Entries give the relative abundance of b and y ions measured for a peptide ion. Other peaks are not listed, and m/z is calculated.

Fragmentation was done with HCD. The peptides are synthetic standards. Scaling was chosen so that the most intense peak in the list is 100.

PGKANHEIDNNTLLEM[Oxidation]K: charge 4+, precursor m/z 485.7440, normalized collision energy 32
[147.113, 15] y1
[155.081, 6] b2
[268.641, 6] y4 2+
[283.176, 6] b3
[294.148, 42] y2
[303.161, 7] b6 2+
[321.495, 5] b9 3+
[325.183, 5] y5 2+
[359.509, 4] b10 3+
[367.683, 20] b7 2+
[397.523, 6] b11 3+
[423.191, 28] y3
[424.225, 18] b8 2+
[431.206, 7] b12 3+
[468.257, 6] b5
[481.738, 35] b9 2+
[536.275, 100] y4
[538.760, 68] b10 2+
[547.263, 6] y9 2+
[595.781, 60] b11 2+
[605.315, 7] b6
[646.305, 15] b12 2+
[649.359, 43] y5
[702.847, 3] b13 2+
[734.358, 7] b7
[750.407, 7] y6
[847.442, 6] b8
[962.469, 4] b9
[1076.512, 4] b10

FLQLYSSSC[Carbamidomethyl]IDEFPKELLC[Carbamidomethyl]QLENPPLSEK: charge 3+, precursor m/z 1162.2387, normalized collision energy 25
[147.113, 3] y1
[261.160, 26] b2
[276.155, 2] y2
[363.187, 13] y3
[389.218, 85] b3
[502.302, 28] b4
[573.324, 9] y5
[665.366, 13] b5
[670.377, 100] y6
[752.398, 6] b6
[784.420, 28] y7
[913.463, 14] y8
[948.001, 20] y16 2+
[1021.535, 12] y17 2+
[1026.547, 12] y9
[1086.040, 9] b18 2+
[1086.056, 9] y18 2+
[1143.570, 15] y19 2+
[1154.605, 10] y10
[1199.577, 2] b10
[1200.112, 6] y20 2+
[1280.127, 11] y21 2+
[1286.627, 3] b21 2+
[1314.604, 17] b11
[1314.636, 17] y11
[1323.643, 14] y22 2+
[1367.159, 22] y23 2+
[1410.675, 59] y24 2+
[1427.720, 6] y12
[1456.696, 3] b24 2+
[1492.207, 50] y25 2+
[1540.804, 11] y13
[1548.749, 24] y26 2+
[1605.280, 5] b27 2+
[1612.778, 5] y27 2+
[1669.802, 5] b28 2+
[1669.847, 5] y14
[1894.994, 4] y16

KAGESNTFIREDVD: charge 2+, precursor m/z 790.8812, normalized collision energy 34
[134.045, 4] y1
[200.139, 31] b2
[233.113, 8] y2
[257.161, 9] b3
[386.203, 15] b4
[473.235, 8] b5
[552.793, 8] b10 2+
[587.278, 8] b6
[633.284, 34] y5
[674.828, 100] b12 2+
[688.326, 6] b7
[724.362, 19] b13 2+
[746.368, 25] y6
[835.394, 7] b8
[893.436, 31] y7
[948.479, 7] b9
[994.484, 29] y8
[1108.527, 24] y9
[1195.559, 50] y10
[1324.602, 9] y11
[1348.649, 2] b12
[1381.623, 49] y12
[1452.660, 35] y13

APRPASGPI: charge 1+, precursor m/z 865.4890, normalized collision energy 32
[229.155, 11] y2
[325.198, 92] b3
[373.208, 12] y4
[541.298, 100] y6
[697.399, 36] y7

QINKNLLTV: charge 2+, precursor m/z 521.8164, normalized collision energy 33
[118.086, 21] y1
[219.134, 100] y2
[242.150, 9] b2
[332.218, 2] y3
[356.193, 4] b3
[463.277, 5] b8 2+
[484.288, 5] b4
[598.331, 9] b5
[687.440, 2] y6
[711.415, 25] b6
[801.483, 9] y7
[824.499, 8] b7
[925.547, 2] b8

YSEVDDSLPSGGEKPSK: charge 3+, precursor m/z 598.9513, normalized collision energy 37
[147.113, 6] y1
[234.145, 7] y2
[251.103, 17] b2
[331.198, 33] y3
[351.693, 2] y7 2+
[380.145, 11] b3
[395.209, 4] y8 2+
[443.735, 41] y9 2+
[459.293, 19] y4
[479.214, 4] b4
[500.277, 2] y10 2+
[588.335, 2] y5
[645.357, 6] y6
[658.820, 1] y13 2+
[702.378, 24] y7
[709.268, 2] b6
[772.876, 1] y15 2+
[789.410, 46] y8
[796.300, 2] b7
[886.463, 100] y9
[999.547, 4] y10
[1086.579, 3] y11
[1201.606, 3] y12
[1316.633, 3] y13

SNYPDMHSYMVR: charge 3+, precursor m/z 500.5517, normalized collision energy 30
[175.119, 8] y1
[202.082, 35] b2
[274.187, 1] y2
[365.146, 3] b3
[396.695, 11] y6 2+
[405.228, 3] y3
[462.215, 18] y7 2+
[519.728, 23] y8 2+
[568.255, 100] y9 2+
[649.786, 33] y10 2+
[655.323, 34] y5
[792.382, 21] y6
[923.423, 9] y7
[1038.450, 12] y8
[1135.502, 2] y9